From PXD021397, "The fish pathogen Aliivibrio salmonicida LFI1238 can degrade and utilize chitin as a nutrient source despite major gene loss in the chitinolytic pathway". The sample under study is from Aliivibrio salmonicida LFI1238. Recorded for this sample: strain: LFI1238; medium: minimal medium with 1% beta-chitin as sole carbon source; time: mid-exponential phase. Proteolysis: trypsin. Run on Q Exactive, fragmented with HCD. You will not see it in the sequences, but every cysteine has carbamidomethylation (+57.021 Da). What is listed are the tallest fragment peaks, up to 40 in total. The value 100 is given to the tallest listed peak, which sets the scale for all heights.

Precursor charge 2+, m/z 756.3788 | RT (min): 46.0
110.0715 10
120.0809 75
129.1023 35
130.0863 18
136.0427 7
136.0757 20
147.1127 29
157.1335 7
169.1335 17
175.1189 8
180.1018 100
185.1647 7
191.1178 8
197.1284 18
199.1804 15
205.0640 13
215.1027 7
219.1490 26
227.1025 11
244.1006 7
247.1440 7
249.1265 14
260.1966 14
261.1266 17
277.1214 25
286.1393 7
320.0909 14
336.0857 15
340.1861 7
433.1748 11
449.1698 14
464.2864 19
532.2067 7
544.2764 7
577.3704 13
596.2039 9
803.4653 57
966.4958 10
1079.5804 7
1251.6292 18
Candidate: IM[Oxidation]GDLM[Dioxidation]PELGFLK (90%)
Modifications: oxidation on M2 and dioxidation on M6
Intensity explained: 53%
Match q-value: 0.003
Protein's organism: Aliivibrio salmonicida
Marked peaks:
- immonium F, 120.0809
- y(1)-H2O, 129.1023
- y(1)-NH3, 130.0863
- y(1), 147.1127
- b(2)-CH4SO, 197.1284
- y(2), 260.1966
- b(2), 261.1266
- internal GDL, 286.1393
- internal M[Oxidation]GD, 320.0909
- internal PEL, 340.1861
- b(4), 433.1748
- internal GDLM[Dioxidation], 449.1698
- y(4), 464.2864
- internal PELGF, 544.2764
- y(5), 577.3704
- y(7), 803.4653
- y(8), 966.4958
- y(9), 1079.5804
- y(11), 1251.6292